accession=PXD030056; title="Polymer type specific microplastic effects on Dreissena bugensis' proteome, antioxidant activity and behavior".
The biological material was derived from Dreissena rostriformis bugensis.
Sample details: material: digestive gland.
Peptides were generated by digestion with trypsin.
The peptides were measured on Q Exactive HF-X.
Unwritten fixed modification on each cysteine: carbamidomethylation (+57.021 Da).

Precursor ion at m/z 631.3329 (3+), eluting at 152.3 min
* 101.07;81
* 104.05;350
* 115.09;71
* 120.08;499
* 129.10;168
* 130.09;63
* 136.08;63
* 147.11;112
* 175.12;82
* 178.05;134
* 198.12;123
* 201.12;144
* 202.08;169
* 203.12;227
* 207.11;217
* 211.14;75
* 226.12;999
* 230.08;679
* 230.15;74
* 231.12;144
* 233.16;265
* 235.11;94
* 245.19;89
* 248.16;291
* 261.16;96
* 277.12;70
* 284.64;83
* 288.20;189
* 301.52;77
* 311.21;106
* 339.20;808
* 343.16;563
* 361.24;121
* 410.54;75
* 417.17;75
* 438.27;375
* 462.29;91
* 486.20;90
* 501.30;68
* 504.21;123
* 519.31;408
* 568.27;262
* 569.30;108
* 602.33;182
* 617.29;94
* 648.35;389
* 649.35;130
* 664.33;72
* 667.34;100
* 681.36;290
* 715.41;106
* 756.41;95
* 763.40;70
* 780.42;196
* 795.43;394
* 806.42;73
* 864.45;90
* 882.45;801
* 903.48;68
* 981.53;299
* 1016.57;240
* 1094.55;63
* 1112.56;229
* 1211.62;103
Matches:
- NDIPQIVMVSFEGTITK (confidence 99%)
Modified residues: none
Elemental formula: C84H138N20O27S
Calculated monoisotopic mass: 1890.9761 Da
Precursor mass error: +0.4 ppm
Share of listed intensity explained: 77%
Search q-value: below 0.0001
From protein: Uncharacterized protein (DPMN_075520, A0A9D3YL79)
Residues: 40-56
Residues the ladder does not order: N1-D2, P4-Q5
Annotated peaks:
- immonium Q, 101.07
- immonium M, 104.05
- immonium F, 120.08
- y1-H2O, 129.10
- y1-NH3, 130.09
- y1, 147.11
- int PQ-CO, 198.12
- a2, 202.08
- int VM-CO, 203.12
- int SF-CO, 207.11
- int IP, 211.14
- int PQ, 226.12
- b2, 230.08
- y2-H2O, 230.15
- int VM, 231.12
- int SF, 235.11
- y2, 248.16
- int FE, 277.12
- int IPQ, 339.20
- b3, 343.16
- y3, 361.24
- int PQIV, 438.27
- y4, 462.29
- y5-H2O, 501.30
- y5, 519.31
- b5, 568.27
- y6, 648.35
- b6-NH3, 664.33
- b6, 681.36
- b7-NH3, 763.40
- b7, 780.42
- y7, 795.43
- y8-H2O, 864.45
- y8, 882.45
- y9, 981.53
- y10-H2O, 1094.55
- y10, 1112.56
- y11, 1211.62